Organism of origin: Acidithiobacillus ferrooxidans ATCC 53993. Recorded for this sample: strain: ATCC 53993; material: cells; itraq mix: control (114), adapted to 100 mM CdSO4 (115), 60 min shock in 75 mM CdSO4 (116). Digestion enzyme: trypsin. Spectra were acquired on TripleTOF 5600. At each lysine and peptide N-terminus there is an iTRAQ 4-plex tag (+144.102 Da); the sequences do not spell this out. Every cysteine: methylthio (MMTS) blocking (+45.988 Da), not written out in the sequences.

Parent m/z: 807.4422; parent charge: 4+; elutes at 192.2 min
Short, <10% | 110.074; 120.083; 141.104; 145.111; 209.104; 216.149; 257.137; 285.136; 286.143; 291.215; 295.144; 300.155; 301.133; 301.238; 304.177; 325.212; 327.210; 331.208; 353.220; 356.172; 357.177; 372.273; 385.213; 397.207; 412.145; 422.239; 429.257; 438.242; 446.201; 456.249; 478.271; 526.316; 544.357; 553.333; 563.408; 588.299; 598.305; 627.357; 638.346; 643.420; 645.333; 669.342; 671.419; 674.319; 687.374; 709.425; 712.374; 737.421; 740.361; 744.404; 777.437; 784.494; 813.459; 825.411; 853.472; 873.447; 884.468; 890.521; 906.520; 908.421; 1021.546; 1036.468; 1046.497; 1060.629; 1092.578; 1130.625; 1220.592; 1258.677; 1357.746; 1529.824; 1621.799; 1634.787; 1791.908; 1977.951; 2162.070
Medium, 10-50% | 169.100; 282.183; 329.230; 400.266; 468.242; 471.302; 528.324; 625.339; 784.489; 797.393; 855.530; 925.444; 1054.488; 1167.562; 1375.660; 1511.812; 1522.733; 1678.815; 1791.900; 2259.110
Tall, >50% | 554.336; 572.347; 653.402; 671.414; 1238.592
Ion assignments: 331.208 [y3], 478.271 [y4], 625.339 [y5], 740.361 [y6], 797.393 [y7], 925.444 [y8], 1054.488 [y9], 1167.562 [y10], 1238.592 [y11], 1375.660 [y12], 1522.733 [y13], 1621.799 [y14], 1678.815 [y15], 1791.908 [y16], 1977.951 [y18], 2162.070 [y20], 2259.110 [y21], 216.149 [b1], 329.230 [b2], 400.266 [b3], 471.302 [b4], 572.347 [b5], 671.419 [b6], 784.494 [b7], 855.530 [b8], 908.421 [y8-NH3], 1036.468 [y9-H2O], 1220.592 [y11-H2O], 554.336 [b5-H2O], 653.402 [b6-H2O], 301.238 [a2], 372.273 [a3], 643.420 [a6], 300.155 [int. LAD], 468.242 [int. PALAD], 110.074 [imm H], 120.083 [imm F]
Shortlist:
- ALAATVLAIPALADLGVFHALEQGDFFVGR: high, 99%
Modifications: only the fixed ones
Theoretical neutral mass: 3225.7672 Da
Precursor error: -8.5 ppm
Share of listed intensity explained: 63%
Bonds covered: 25 of 29
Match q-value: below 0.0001
Taxon: Acidithiobacillus ferrooxidans